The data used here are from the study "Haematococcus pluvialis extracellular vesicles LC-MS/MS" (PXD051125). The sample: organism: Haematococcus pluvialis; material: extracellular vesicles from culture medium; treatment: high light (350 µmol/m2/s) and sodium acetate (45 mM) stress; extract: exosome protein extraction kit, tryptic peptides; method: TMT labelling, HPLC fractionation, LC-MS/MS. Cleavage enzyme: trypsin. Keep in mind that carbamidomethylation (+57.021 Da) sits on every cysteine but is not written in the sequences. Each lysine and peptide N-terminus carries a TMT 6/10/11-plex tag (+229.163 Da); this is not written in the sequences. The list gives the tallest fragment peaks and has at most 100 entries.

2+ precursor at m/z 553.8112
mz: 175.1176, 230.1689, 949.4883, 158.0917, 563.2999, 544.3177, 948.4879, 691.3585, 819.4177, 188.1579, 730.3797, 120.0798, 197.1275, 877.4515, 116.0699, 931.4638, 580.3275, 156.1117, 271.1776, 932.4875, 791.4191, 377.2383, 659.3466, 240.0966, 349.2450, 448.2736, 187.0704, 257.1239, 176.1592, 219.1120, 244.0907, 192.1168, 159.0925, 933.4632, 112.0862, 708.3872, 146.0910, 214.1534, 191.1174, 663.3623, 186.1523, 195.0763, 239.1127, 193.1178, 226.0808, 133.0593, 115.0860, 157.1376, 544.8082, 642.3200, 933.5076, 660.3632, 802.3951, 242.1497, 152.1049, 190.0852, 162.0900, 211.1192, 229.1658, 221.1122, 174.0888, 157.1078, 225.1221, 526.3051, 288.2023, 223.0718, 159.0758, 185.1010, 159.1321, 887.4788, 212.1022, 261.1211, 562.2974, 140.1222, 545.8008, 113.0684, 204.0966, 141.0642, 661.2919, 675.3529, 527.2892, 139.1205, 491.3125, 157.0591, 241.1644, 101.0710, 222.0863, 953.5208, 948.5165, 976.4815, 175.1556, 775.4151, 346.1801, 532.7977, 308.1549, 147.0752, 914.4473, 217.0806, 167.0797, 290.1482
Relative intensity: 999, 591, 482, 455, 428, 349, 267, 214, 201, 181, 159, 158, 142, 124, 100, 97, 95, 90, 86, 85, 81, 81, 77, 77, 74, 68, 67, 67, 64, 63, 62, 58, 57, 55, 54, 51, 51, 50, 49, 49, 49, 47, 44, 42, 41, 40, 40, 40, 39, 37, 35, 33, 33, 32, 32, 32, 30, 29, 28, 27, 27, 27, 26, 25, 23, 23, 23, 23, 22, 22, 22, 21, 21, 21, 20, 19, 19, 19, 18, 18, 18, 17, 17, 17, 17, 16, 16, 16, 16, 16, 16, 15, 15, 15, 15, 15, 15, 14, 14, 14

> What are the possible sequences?
FADQQLR - 95%

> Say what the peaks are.
m/z 175.1176: y1+
m/z 230.1689: intact tag
m/z 158.0917: y1-NH3+
m/z 563.2999: b3+
m/z 544.3177: y4+
m/z 691.3585: b4+
m/z 819.4177: b5+
m/z 730.3797: y6+
m/z 120.0798: imm F
m/z 271.1776: y2-NH3+
m/z 932.4875: b6+
m/z 791.4191: a5+
m/z 377.2383: b1+
m/z 659.3466: y5+
m/z 349.2450: a1+
m/z 448.2736: b2+
m/z 187.0704: internal AD
m/z 257.1239: internal QQ
m/z 244.0907: internal DQ
m/z 112.0862: imm R-NH3
m/z 214.1534: internal QL-CO
m/z 663.3623: a4+
m/z 544.8082: precursor-H2O++
m/z 642.3200: y5-NH3+
m/z 802.3951: b5-NH3+
m/z 242.1497: internal QL
m/z 157.1078: y1-H2O+
m/z 526.3051: y4-H2O+
m/z 288.2023: y2+
m/z 159.0758: internal AD-CO
m/z 527.2892: y4-NH3+
m/z 101.0710: imm Q

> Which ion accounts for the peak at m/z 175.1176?
The ion at m/z 175.1176 is y1+, corresponding to the last residue (R), charge 1+.

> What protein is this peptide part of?
Ribosomal protein (HaLaN_17870, A0A699ZPR7, Haematococcus lacustris), residues 45 to 51; it is shared, with other genes numbering 2.

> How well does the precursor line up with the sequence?
The calculated m/z equals 553.8114; accordingly, the error equals -0.4 ppm.

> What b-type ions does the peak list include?
b1, b2, b3, b4, b5 and b6.